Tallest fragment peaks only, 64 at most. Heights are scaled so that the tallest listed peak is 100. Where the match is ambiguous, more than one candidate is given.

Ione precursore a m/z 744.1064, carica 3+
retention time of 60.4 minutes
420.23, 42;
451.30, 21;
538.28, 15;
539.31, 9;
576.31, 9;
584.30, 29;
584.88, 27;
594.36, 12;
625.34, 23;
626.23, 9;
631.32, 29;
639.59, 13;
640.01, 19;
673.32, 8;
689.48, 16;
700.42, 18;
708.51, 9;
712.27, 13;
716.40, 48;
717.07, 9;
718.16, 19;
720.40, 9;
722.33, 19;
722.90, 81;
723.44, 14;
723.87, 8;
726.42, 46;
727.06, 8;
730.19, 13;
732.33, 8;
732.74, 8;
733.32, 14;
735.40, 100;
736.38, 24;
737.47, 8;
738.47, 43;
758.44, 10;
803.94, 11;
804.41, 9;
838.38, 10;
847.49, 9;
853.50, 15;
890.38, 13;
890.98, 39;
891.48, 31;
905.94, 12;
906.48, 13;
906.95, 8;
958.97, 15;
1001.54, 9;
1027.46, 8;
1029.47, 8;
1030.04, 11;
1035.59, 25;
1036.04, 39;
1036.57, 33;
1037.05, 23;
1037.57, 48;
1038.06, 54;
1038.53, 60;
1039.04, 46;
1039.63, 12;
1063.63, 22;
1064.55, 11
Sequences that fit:
1) (tmtpro)-DVTDK(tmtpro)PLDLSSK(tmtpro) (very strong, 99%)
Modifications: a TMTpro tag on the N-terminus, a TMTpro tag on K5 and a TMTpro tag on K12 | Mass error: -2.9 ppm | Intensity explained: 31% | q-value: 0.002 | Protein: BCL-6 corepressor (BCOR, Q6W2J9) | Species: Homo sapiens | Observed mass: 2229.297 Da | Residues whose order the peaks leave open: V2-D4, P6-L7
Peaks accounted for:
- 420.23: b1
- 451.30: y1
- 538.28: y2
- 584.30: b5^2
- 625.34: y3
- 626.23: y3+i
- 689.48: b7^2
- 735.40: b4
- 736.38: b4+i
- 738.47: y4
- 803.94: b9^2
- 853.50: y5
- 890.98: b11^2
- 905.94: y11^2
- 1063.63: y7
- 1064.55: y7+i

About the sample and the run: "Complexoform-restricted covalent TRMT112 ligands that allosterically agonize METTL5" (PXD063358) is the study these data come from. The sample was obtained from Homo sapiens. Conditions of this sample: strain: Ramos; material: cells; extract: streptavidin enrichment of probe-labelled proteins (protein-directed ABPP); method: TMT multiplex, MS3, Orbitrap; multiplexed conditions: DMSO or competitors FWG-1A, FWG-1B, FWG-2A, FWG-2B (50 µM, 3 h) followed by alkyne probes FWG-3A, FWG-3B, FWG-4A, FWG-4B (10 µM, 1 h); fraction: 07. Enzyme: trypsin. Peptide fragmentation: CID. Low-resolution MS/MS; allow 0.5 m/z on fragment masses.